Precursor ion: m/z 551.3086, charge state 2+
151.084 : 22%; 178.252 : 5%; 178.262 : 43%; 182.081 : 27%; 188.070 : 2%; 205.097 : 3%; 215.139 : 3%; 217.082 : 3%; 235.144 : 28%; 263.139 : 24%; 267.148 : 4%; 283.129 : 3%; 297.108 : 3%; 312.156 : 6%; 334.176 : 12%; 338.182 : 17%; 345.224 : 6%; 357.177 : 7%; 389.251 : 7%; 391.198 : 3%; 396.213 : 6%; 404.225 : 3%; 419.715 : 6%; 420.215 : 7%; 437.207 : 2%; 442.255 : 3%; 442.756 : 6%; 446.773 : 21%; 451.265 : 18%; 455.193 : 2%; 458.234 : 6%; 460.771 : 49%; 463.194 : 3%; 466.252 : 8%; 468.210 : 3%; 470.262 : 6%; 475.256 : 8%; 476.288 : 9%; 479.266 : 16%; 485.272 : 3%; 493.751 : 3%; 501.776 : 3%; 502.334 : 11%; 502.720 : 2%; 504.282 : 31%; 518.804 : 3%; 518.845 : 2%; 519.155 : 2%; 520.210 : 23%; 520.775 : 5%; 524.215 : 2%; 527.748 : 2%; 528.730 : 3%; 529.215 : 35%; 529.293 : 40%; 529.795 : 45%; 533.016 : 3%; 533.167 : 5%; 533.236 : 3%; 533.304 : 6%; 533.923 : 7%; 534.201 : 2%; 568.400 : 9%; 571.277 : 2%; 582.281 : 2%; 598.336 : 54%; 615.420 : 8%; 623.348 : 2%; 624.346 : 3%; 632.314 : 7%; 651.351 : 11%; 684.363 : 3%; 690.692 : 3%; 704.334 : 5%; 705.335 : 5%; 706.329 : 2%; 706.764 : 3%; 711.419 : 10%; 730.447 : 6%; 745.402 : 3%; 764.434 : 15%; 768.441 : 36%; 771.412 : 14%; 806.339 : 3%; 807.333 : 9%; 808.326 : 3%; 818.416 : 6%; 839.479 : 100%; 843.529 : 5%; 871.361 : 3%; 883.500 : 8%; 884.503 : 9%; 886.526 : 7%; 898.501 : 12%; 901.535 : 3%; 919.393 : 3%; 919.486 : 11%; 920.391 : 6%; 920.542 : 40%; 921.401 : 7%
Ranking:
1) VYAGLFLRY	secure
Chemical formula: C55H80N12O12
Bonds covered: 8 of 8
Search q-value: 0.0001
From protein: Adenylate cyclase type 8 (ADCY8, P40145)
Residues: 876-884
Measured neutral mass: 1100.603 Da
Stretches of unproven order: none
Explained peaks:
m/z 182.081: y1
m/z 338.182: y2
m/z 451.265: y3
m/z 598.336: y4
m/z 711.419: y5
m/z 768.441: y6
m/z 839.479: y7
m/z 501.776: y8(2+)
m/z 263.139: b2
m/z 334.176: b3
m/z 391.198: b4
m/z 504.282: b5
m/z 651.351: b6
m/z 764.434: b7
m/z 920.542: b8
m/z 460.771: b8(2+)
m/z 235.144: a2
m/z 476.288: a5

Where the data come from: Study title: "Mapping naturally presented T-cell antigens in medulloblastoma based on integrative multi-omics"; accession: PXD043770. The sample was taken from Homo sapiens. Experimental condition: material: brain tumor tissue; clinical group: medulloblastoma; extract: HLA class I immunoprecipitation (W6/32). The peptides went into the measurement without being digested by a protease. Instrument: Orbitrap Fusion Lumos, CID.